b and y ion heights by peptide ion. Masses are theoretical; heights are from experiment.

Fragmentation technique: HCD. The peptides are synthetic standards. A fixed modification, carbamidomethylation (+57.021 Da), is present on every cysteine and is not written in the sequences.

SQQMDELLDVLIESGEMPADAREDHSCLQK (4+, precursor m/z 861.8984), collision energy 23
147.11	98	y1
216.10	263	b2
344.16	101	b3
475.20	68	b4
719.27	59	b6
763.85	412	y13²⁺
772.38	97	y6
829.37	98	y14²⁺
832.35	106	b7
834.05	45	y22³⁺
893.90	119	y15²⁺
922.41	518	y16²⁺
945.43	159	b8
952.46	65	y25³⁺
965.92	631	y17²⁺
966.44	999	b26³⁺
1030.44	649	y18²⁺
1060.46	235	b9
1086.99	329	y19²⁺
1143.53	135	y20²⁺
1159.53	265	b10
1243.58	75	y10
1272.61	128	b11

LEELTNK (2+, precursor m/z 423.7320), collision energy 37
147.11	480	y1
243.13	583	b2
261.16	999	y2
362.20	839	y3
372.18	163	b3
475.29	322	y4
586.31	122	b5
604.33	338	y5
733.37	277	y6

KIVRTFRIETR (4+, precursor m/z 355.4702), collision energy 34
175.12	169	y1
242.19	6	b2
259.65	7	y4²⁺
276.17	147	y2
337.70	5	y5²⁺
360.21	13	y8³⁺
373.24	12	b6²⁺
393.23	223	y9³⁺
405.21	52	y3
411.24	78	y6²⁺
415.59	7	b10³⁺
430.93	999	y10³⁺
461.76	55	y7²⁺
518.29	52	y4

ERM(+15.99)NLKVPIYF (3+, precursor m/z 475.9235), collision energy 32
166.09	999	y1
286.15	27	b2
329.15	233	y2
394.71	30	b6²⁺
444.24	214	b7²⁺
492.77	172	b8²⁺
547.23	60	b4
549.31	134	b9²⁺
630.84	52	b10²⁺
660.31	190	b5
788.41	200	b6
887.48	243	b7

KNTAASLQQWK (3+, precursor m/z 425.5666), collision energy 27
147.11	246	y1
208.12	22	b4²⁺
231.13	8	y3²⁺
243.15	83	b2
243.64	12	b5²⁺
287.15	59	b6²⁺
295.16	42	y4²⁺
333.19	353	y2
343.70	34	b7²⁺
344.19	97	b3
351.70	88	y5²⁺
395.22	29	y6²⁺
407.72	8	b8²⁺
415.23	305	b4
461.25	261	y3
486.27	393	b5
573.30	999	b6
589.31	858	y4
686.38	157	b7
702.39	251	y5
789.43	167	y6
814.44	32	b8
860.46	32	y7
942.50	25	b9

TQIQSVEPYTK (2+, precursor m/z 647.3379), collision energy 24
147.11	30	y1
230.11	999	b2
248.16	35	y2
343.20	256	b3
411.22	10	y3
471.26	78	b4
476.24	17	y8²⁺
508.28	297	y4
532.78	93	y9²⁺
558.29	33	b5
596.81	26	y10²⁺
637.32	140	y5
657.36	25	b6
736.39	99	y6
786.40	38	b7
823.42	420	y7
951.48	421	y8
1064.56	599	y9
1147.56	7	b10

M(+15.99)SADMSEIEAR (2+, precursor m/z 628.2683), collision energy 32
175.12	249	y1
235.07	763	b2
246.16	446	y2
306.11	297	b3
375.20	267	y3
418.20	25	y7²⁺
421.14	249	b4
488.28	332	y4
552.18	26	b5
617.33	325	y5
704.36	999	y6
768.25	17	b7
835.40	647	y7
950.42	765	y8
1021.46	505	y9
1108.49	252	y10

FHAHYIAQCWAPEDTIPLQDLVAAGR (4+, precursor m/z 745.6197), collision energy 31
175.12	48	y1
232.14	63	y2
237.15	6	y5²⁺
285.13	53	b2
303.18	113	y3
328.65	6	b5²⁺
356.17	25	b3
374.21	335	y4
385.19	14	b6²⁺
415.23	26	y8²⁺
420.71	21	b7²⁺
471.77	11	y9²⁺
473.28	355	y5
484.74	56	b8²⁺
493.23	50	b4
520.30	498	y10²⁺
564.76	129	b9²⁺
576.84	13	y11²⁺
586.37	243	y6
609.94	16	b15³⁺
656.29	83	b5
657.80	81	b10²⁺
693.31	230	b11²⁺
701.39	364	y7
741.84	18	b12²⁺
769.38	120	b6
797.93	17	y15²⁺
806.36	32	b13²⁺
829.45	392	y8
840.42	112	b7
863.88	49	b14²⁺
914.40	94	b15²⁺
942.54	134	y9
968.47	133	b8
970.94	38	b16²⁺
1039.59	999	y10
1128.50	99	b9
1152.67	20	y11
1314.58	85	b10
1385.62	354	b11
1940.87	7	b16

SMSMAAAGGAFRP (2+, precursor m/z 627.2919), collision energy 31
116.07	70	y1
219.08	483	b2
272.17	83	y2
306.11	443	b3
338.18	14	y7²⁺
373.70	3	y8²⁺
409.22	5	y9²⁺
419.24	71	y3
437.15	32	b4
474.74	7	y10²⁺
490.28	57	y4
508.19	65	b5
547.30	192	y5
579.23	28	b6
604.32	954	y6
650.26	10	b7
675.36	879	y7
707.29	5	b8
746.39	999	y8
764.31	4	b9
817.43	795	y9
835.34	3	b10
948.47	212	y10
1035.50	456	y11
1138.51	37	b12

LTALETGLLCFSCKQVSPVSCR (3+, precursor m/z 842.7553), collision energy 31
175.12	165	y1
215.14	404	b2
286.18	430	b3
309.66	47	y5²⁺
335.15	42	y2
353.17	47	y6²⁺
399.26	160	b4
422.18	147	y3
618.30	562	y5
654.31	69	y11²⁺
686.37	87	b7
705.33	838	y6
727.85	118	y12²⁺
804.40	396	y7
807.86	408	y13²⁺
864.40	453	y14²⁺
920.95	149	y15²⁺
932.46	357	y8
949.46	636	y16²⁺
999.98	999	y17²⁺
1060.56	99	y9
1064.50	825	y18²⁺
1121.04	388	y19²⁺
1156.56	606	y20²⁺
1207.09	89	y21²⁺
1220.59	111	y10
1307.62	242	y11
1454.69	111	y12
1614.72	168	y13

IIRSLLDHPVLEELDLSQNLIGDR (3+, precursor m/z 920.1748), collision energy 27
175.12	159	y1
227.18	41	b2
290.15	66	y2
347.17	497	y3
460.25	200	y4
474.78	338	b8²⁺
523.31	213	b9²⁺
572.85	883	b10²⁺
573.34	510	y5
629.39	484	b11²⁺
687.38	210	y6
693.91	532	b12²⁺
758.43	881	b13²⁺
811.50	326	b7
814.97	500	b14²⁺
872.49	999	b15²⁺
902.47	770	y8
905.98	338	y16²⁺
929.03	471	b16²⁺
948.56	766	b8
972.54	175	b17²⁺
974.51	122	y17²⁺
1015.55	400	y9
1036.57	69	b18²⁺
1093.59	102	b19²⁺
1130.58	554	y10
1144.68	52	b10
1150.14	177	b20²⁺
1206.68	246	b21²⁺
1243.66	328	y11
1292.70	62	b23²⁺
1372.71	230	y12
1501.75	234	y13
1614.83	235	y14

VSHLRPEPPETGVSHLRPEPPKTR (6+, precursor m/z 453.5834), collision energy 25
175.12	13	y1
187.11	30	b2
273.82	19	b7³⁺
276.17	16	y2
297.18	18	b5²⁺
299.69	188	y5²⁺
306.17	43	b8³⁺
324.17	63	b3
345.71	18	b6²⁺
410.23	368	b7²⁺
410.91	80	y10³⁺
412.73	13	y7²⁺
437.25	18	b4
439.92	430	y11³⁺
458.75	999	b8²⁺
472.94	196	y12³⁺
490.79	36	y8²⁺
491.95	824	y13³⁺
501.31	29	y4
507.28	204	b9²⁺
525.63	777	y14³⁺
547.33	91	y9²⁺
568.64	28	y15³⁺
571.80	361	b10²⁺
593.35	38	b5
598.37	41	y5
615.86	82	y10²⁺
622.33	30	b11²⁺
633.35	24	y17³⁺
650.84	52	b12²⁺
659.37	218	y11²⁺
708.91	29	y12²⁺
737.42	39	y13²⁺
819.45	77	b7
824.46	23	y7
916.50	22	b8

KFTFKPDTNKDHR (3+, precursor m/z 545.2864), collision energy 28
175.12	265	y1
276.17	163	b2
312.18	942	y2
385.70	156	y6²⁺
491.74	130	y8²⁺
524.29	176	b4
540.28	719	b9²⁺
555.79	125	y9²⁺
629.32	84	y10²⁺
661.84	643	b11²⁺
679.84	559	y11²⁺
730.37	74	b12²⁺
753.38	999	y12²⁺
864.46	73	b7
982.47	201	y8

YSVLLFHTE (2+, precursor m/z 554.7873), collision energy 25
148.06	26	y1
249.11	86	y2
251.10	604	b2
323.66	6	y5²⁺
350.17	266	b3
380.21	22	y6²⁺
386.17	288	y3
429.74	106	y7²⁺
430.74	9	b7²⁺
463.26	163	b4
473.26	7	y8²⁺
481.26	11	b8²⁺
533.24	508	y4
576.34	49	b5
646.32	831	y5
723.41	10	b6
759.40	999	y6
858.47	703	y7
860.47	44	b7
945.50	399	y8
961.51	10	b8